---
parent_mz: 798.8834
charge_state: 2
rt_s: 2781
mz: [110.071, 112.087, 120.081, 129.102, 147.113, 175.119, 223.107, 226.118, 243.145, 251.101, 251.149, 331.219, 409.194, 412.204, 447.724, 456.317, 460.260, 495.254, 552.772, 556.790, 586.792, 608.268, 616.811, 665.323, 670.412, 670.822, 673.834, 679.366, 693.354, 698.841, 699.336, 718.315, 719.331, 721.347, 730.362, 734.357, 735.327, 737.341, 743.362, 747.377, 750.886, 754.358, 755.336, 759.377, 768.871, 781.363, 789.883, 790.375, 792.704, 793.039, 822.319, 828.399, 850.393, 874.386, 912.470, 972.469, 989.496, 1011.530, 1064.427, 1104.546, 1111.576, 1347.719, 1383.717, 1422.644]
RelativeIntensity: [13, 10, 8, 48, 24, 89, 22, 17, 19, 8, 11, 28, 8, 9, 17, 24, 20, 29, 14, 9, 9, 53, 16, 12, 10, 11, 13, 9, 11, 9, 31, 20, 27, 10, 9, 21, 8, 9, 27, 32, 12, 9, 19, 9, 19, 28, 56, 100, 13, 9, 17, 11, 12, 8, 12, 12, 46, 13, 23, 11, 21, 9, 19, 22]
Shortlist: {"SYNKDLESAEERR": "confident, 99%"}
Mods: none
Formula: C65H105N21O26
Backbone bonds with an ion: 9 of 12
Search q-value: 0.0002
Neutral mass: 1595.752 Da
Assignments: 112.087 is imm R-NH3, 175.119 is y1, 223.107 is a2, 243.145 is int NK, 251.101 is b2, 331.219 is y2, 460.260 is y3, 495.254 is y8(2+), 552.772 is y9(2+), 608.268 is b5, 616.811 is y10(2+), 665.323 is y11-NH3(2+), 673.834 is y11(2+), 693.354 is a6, 721.347 is b6, 747.377 is y6, 789.883 is p-H2O(2+), 790.375 is p-NH3(2+), 850.393 is b7, 972.469 is y8-NH3, 989.496 is y8, 1104.546 is y9, 1422.644 is b12

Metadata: The study covers Homo sapiens and Mus musculus. Proteins were subjected to digestion with trypsin. Analysis was carried out on Q Exactive.